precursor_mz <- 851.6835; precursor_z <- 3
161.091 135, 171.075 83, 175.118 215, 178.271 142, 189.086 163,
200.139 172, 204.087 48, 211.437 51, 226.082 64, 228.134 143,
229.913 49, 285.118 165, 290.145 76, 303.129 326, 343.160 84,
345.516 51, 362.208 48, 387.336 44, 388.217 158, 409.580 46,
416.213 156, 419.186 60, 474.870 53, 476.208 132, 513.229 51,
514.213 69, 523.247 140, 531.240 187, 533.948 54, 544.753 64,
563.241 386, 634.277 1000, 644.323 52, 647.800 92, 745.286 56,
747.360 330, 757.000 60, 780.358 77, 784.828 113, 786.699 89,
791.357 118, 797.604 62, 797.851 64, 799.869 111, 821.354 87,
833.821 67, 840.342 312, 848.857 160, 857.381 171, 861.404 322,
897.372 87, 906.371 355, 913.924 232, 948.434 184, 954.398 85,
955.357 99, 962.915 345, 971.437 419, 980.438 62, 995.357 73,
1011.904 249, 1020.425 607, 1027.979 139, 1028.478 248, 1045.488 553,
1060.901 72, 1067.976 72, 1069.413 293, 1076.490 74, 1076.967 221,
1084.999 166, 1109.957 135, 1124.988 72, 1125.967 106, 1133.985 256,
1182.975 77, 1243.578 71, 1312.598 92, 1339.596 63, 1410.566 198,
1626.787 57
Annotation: a2 at 161.09, b2-H2O at 171.08, y1 at 175.12, b2 at 189.09, int NL-CO at 200.14, int NL at 228.13, b3-H2O at 285.12, y2 at 290.15, b3 at 303.13, int NLD at 343.16, a4 at 388.22, b4 at 416.21, y3 at 419.19, y4 at 476.21, b5-H2O at 513.23, b5-NH3 at 514.21, y10++ at 523.25, b5 at 531.24, y5 at 563.24, y6 at 634.28, b6 at 644.32, y7 at 747.36, y14-H3PO4++ at 784.83, y14++ at 833.82, y15-H3PO4++ at 848.86, y8 at 861.40, y16-H3PO4++ at 906.37, y9 at 948.43, y16++ at 955.36, y17-H3PO4++ at 962.92, y17++ at 1011.90, y18-H3PO4++ at 1020.43, y10 at 1045.49, y18-NH3++ at 1060.90, y18++ at 1069.41, y19-H3PO4++ at 1076.97, y20-H3PO4++ at 1133.99, y20++ at 1182.98, b11-H3PO4 at 1243.58, b12-H3PO4 at 1410.57
Leading candidate: STNLDLDQRS(ph)MS(ph)PSNIASGEDR
Certainty: 99%
Chemical formula: C94H159N31O46P2S
Theoretical neutral mass: 2552.0251 Da
Cleavages seen: 16 of 21
Measured neutral mass: 2552.029 Da

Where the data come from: Species in the dataset: Saccharomyces cerevisiae and Homo sapiens. Conditions of this sample: extract: phosphopeptides (Fe(III)-IMAC enrichment). Instrument of acquisition: Orbitrap Fusion Lumos.